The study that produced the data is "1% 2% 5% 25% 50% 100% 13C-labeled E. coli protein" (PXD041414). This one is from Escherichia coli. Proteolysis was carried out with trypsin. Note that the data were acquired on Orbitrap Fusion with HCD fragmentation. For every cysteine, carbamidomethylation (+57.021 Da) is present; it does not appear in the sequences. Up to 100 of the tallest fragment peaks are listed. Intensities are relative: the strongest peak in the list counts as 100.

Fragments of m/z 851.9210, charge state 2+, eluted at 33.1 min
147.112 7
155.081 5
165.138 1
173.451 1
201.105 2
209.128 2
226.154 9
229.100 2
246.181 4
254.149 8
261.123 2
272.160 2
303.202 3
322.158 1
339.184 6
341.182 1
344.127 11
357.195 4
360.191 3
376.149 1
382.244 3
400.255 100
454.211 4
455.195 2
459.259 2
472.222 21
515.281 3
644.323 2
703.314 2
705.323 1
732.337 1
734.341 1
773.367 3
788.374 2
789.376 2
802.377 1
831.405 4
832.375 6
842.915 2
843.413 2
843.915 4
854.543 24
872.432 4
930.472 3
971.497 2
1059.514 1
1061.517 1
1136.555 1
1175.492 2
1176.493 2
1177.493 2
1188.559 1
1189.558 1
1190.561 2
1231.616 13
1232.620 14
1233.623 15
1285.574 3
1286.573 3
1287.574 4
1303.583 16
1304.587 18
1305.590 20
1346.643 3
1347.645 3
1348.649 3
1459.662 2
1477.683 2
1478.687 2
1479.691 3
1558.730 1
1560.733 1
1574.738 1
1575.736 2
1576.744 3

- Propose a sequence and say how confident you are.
  1) KPMDPYVVEEDPGVK: 0.99

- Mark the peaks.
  [(147.112, "y1"), (155.081, "int. PG"), (201.105, "int. PM-CO"), (209.128, "b2-NH3"), (226.154, "b2"), (229.100, "int. PM"), (246.181, "y2"), (254.149, "int. PGV"), (261.123, "int. PY"), (303.202, "y3"), (339.184, "b3-H2O"), (344.127, "int. PMD"), (357.195, "b3"), (360.191, "int. PYV"), (376.149, "int. DPY"), (382.244, "y4-H2O"), (400.255, "y4"), (454.211, "b4-H2O"), (455.195, "b4-NH3"), (459.259, "int. PYVV"), (472.222, "b4"), (515.281, "y5"), (644.323, "y6"), (703.314, "int. PMDPYV"), (732.337, "b6"), (773.367, "y7"), (831.405, "b7"), (842.915, "precursor-H2O++"), (843.413, "precursor-NH3++"), (843.915, "precursor-NH3++ isotope"), (872.432, "y8"), (930.472, "b8"), (971.497, "y9"), (1059.514, "b9"), (1188.559, "b10"), (1189.558, "b10 isotope"), (1190.561, "b10 2nd isotope"), (1231.616, "y11"), (1232.620, "y11 isotope"), (1233.623, "y11 2nd isotope"), (1285.574, "b11-H2O"), (1286.573, "b11-H2O isotope"), (1287.574, "b11-H2O 2nd isotope"), (1303.583, "b11"), (1304.587, "b11 isotope"), (1305.590, "b11 2nd isotope"), (1346.643, "y12"), (1347.645, "y12 isotope"), (1348.649, "y12 2nd isotope"), (1459.662, "y13-H2O"), (1477.683, "y13"), (1478.687, "y13 isotope"), (1479.691, "y13 2nd isotope"), (1574.738, "y14"), (1575.736, "y14 isotope"), (1576.744, "y14 2nd isotope")]

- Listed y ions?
  y1, y2, y3, y4, y5, y6, y7, y8, y9, y11, y12, y13 and y14.

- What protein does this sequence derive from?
  Transaldolase A (talA, P0A869), residues 189 to 203.